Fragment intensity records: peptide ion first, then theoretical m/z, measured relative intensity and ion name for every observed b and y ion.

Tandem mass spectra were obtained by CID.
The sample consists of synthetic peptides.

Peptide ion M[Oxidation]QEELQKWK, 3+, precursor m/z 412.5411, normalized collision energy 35
{775.329, 1} "b6"
{702.430, 1} "y5"
{647.271, 4} "b5"
{589.346, 9} "y4"
{544.790, 29} "y8^2"
{534.186, 18} "b4"
{480.761, 100} "y7^2"
{461.287, 13} "y3"
{416.240, 9} "y6^2"
{405.144, 5} "b3"
{351.719, 39} "y5^2"
{333.192, 12} "y2"
{295.176, 4} "y4^2"
{276.101, 12} "b2"
{231.147, 4} "y3^2"
{167.100, 5} "y2^2"
{147.113, 3} "y1"

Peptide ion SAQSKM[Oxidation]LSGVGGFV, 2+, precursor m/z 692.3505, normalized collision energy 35
{1119.546, 12} "b12"
{1097.566, 9} "y11"
{1062.525, 10} "b11"
{1010.534, 5} "y10"
{1005.503, 98} "b10"
{906.435, 11} "b9"
{882.439, 7} "y9"
{849.413, 26} "b8"
{762.381, 26} "b7"
{735.404, 5} "y8"
{649.297, 9} "b6"
{648.834, 8} "y13^2"
{633.811, 100} "b13^2"
{622.320, 23} "y7"
{613.316, 22} "y12^2"
{560.277, 15} "b12^2"
{535.287, 21} "y6"
{531.766, 4} "b11^2"
{505.771, 4} "y10^2"
{503.255, 5} "b10^2"
{502.262, 4} "b5"
{478.266, 8} "y5"
{453.721, 1} "b9^2"
{379.198, 24} "y4"
{374.167, 3} "b4"
{322.176, 3} "y3"
{287.135, 1} "b3"
{265.155, 7} "y2"

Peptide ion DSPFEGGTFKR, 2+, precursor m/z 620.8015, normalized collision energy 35
{1038.537, 4} "y9"
{941.484, 6} "y8"
{794.416, 12} "y7"
{665.373, 22} "y6"
{608.352, 4} "y5"
{576.230, 4} "b5"
{563.288, 79} "y10^2"
{551.330, 1} "y4"
{519.772, 100} "y9^2"
{471.246, 4} "y8^2"
{450.282, 1} "y3"
{447.187, 2} "b4"

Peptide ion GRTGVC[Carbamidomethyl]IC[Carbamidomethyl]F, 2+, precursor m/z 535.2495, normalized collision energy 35
{904.413, 33} "b8"
{856.369, 8} "y7"
{744.382, 94} "b7"
{698.300, 1} "y5"
{631.298, 20} "b6"
{599.232, 25} "y4"
{471.267, 36} "b5"
{452.710, 100} "b8^2"
{439.201, 51} "y3"
{372.199, 9} "b4"
{326.117, 69} "y2"
{316.153, 1} "b6^2"
{214.130, 4} "b2"
{166.086, 8} "y1"

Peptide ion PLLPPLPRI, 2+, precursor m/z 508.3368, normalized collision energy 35
{884.572, 5} "b8"
{805.529, 16} "y7"
{692.445, 100} "y6"
{631.418, 2} "b6"
{595.393, 7} "y5"
{442.789, 14} "b8^2"
{421.281, 6} "b4"
{403.268, 11} "y7^2"
{385.256, 3} "y3"
{346.726, 45} "y6^2"
{324.228, 51} "b3"
{298.200, 3} "y5^2"
{211.144, 36} "b2"

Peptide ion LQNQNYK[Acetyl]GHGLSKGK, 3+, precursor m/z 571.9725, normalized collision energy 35
{800.913, 3} "y14^2"
{784.402, 1} "b14^2"
{783.447, 2} "y8"
{755.892, 1} "b13^2"
{736.884, 100} "y13^2"
{679.862, 5} "y12^2"
{615.833, 7} "y11^2"
{589.367, 1} "y6"
{563.275, 1} "b9^2"
{558.812, 3} "y10^2"
{477.280, 2} "y9^2"
{392.227, 2} "y8^2"
{242.150, 8} "b2"

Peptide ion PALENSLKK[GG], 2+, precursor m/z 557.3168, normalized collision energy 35
{1016.573, 23} "y8"
{945.536, 84} "y7"
{853.478, 2} "b8"
{832.452, 100} "y6"
{725.383, 7} "b7"
{703.410, 78} "y5"
{612.299, 3} "b6"
{589.367, 30} "y4"
{525.267, 13} "b5"
{508.790, 18} "y8^2"
{502.335, 17} "y3"
{473.272, 18} "y7^2"
{427.243, 1} "b8^2"
{416.730, 2} "y6^2"
{411.224, 30} "b4"
{389.251, 25} "y2"
{282.181, 22} "b3"
{261.156, 1} "y1"
{169.097, 19} "b2"

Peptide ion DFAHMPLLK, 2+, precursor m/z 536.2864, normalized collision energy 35
{925.460, 43} "b8"
{812.376, 27} "b7"
{809.470, 41} "y7"
{738.433, 70} "y6"
{699.292, 3} "b6"
{602.239, 65} "b5"
{601.374, 83} "y5"
{478.773, 92} "y8^2"
{471.199, 48} "b4"
{470.334, 62} "y4"
{463.234, 3} "b8^2"
{406.692, 2} "b7^2"
{405.239, 100} "y7^2"
{373.281, 3} "y3"
{369.720, 89} "y6^2"
{334.140, 6} "b3"
{301.191, 7} "y5^2"
{263.103, 28} "b2"
{260.197, 12} "y2"
{236.103, 5} "b4^2"
{235.670, 46} "y4^2"

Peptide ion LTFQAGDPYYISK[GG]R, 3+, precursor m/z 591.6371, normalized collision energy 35
{1156.531, 8} "b10"
{1040.552, 2} "y7"
{993.468, 18} "b9"
{830.404, 13} "b8"
{799.896, 1} "b13^2"
{780.436, 77} "y5"
{779.886, 38} "y12^2"
{733.352, 15} "b7"
{706.352, 18} "y11^2"
{642.323, 32} "y10^2"
{618.325, 13} "b6"
{617.373, 31} "y4"
{606.804, 30} "y9^2"
{561.303, 10} "b5"
{520.780, 100} "y7^2"
{504.289, 44} "y3"
{490.266, 6} "b4"
{472.253, 3} "y6^2"
{417.257, 8} "y2"
{390.722, 14} "y5^2"
{362.207, 1} "b3"
{215.139, 6} "b2"

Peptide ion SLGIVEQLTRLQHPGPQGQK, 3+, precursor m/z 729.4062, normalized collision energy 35
{1475.833, 2} "b13"
{1338.774, 9} "b12"
{1210.715, 4} "b11"
{1097.631, 5} "b10"
{1089.580, 4} "y10"
{1020.553, 18} "b19^2"
{993.548, 91} "y18^2"
{976.496, 2} "y9"
{965.037, 5} "y17^2"
{956.524, 7} "b18^2"
{941.530, 2} "b9"
{928.013, 4} "b17^2"
{908.495, 100} "y16^2"
{863.984, 1} "b16^2"
{858.961, 53} "y15^2"
{848.437, 11} "y8"
{840.483, 3} "b8"
{815.457, 4} "b15^2"
{794.439, 16} "y14^2"
{786.946, 5} "b14^2"
{738.420, 9} "b13^2"
{711.378, 83} "y7"
{673.868, 11} "y12^2"
{669.891, 2} "b12^2"
{623.344, 7} "y11^2"
{614.326, 10} "y6"
{605.861, 8} "b11^2"
{599.340, 3} "b6"
{557.304, 4} "y5"
{549.319, 5} "b10^2"
{545.294, 3} "y10^2"
{470.297, 4} "b5"
{424.722, 3} "y8^2"
{371.229, 7} "b4"
{356.193, 7} "y7^2"
{332.193, 3} "y3"
{258.145, 9} "b3"

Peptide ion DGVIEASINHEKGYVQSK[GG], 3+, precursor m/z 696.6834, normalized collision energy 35
{1165.548, 1} "b11"
{958.497, 2} "y16^2"
{923.495, 2} "y7"
{914.447, 7} "b17^2"
{908.963, 84} "y15^2"
{870.931, 10} "b16^2"
{852.421, 100} "y14^2"
{806.902, 8} "b15^2"
{795.400, 5} "y6"
{787.900, 28} "y13^2"
{785.404, 1} "b8"
{757.368, 3} "b14^2"
{752.381, 12} "y12^2"
{738.378, 6} "y5"
{708.865, 4} "y11^2"
{675.836, 1} "b13^2"
{672.320, 3} "b7"
{652.323, 12} "y10^2"
{647.325, 2} "b12^2"
{595.302, 2} "y9^2"
{585.288, 4} "b6"
{575.315, 2} "y4"
{514.251, 3} "b5"
{476.246, 2} "y3"
{385.208, 6} "b4"
{348.188, 8} "y2"
{272.124, 20} "b3"
{261.156, 5} "y1"

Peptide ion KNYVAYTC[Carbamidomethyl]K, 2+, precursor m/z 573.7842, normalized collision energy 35
{1018.466, 100} "y8"
{1000.456, 10} "b8"
{904.423, 45} "y7"
{840.425, 6} "b7"
{741.360, 30} "y6"
{739.377, 8} "b6"
{642.292, 44} "y5"
{505.277, 8} "b4"
{408.191, 14} "y3"
{406.208, 5} "b3"
{371.184, 2} "y6^2"
{307.143, 9} "y2"
{243.145, 5} "b2"

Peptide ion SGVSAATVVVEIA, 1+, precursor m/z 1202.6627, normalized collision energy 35
{1115.631, 1} "y12"
{1113.615, 100} "b12"
{1000.531, 64} "b11"
{871.488, 17} "b10"
{772.420, 19} "b9"
{673.352, 10} "b8"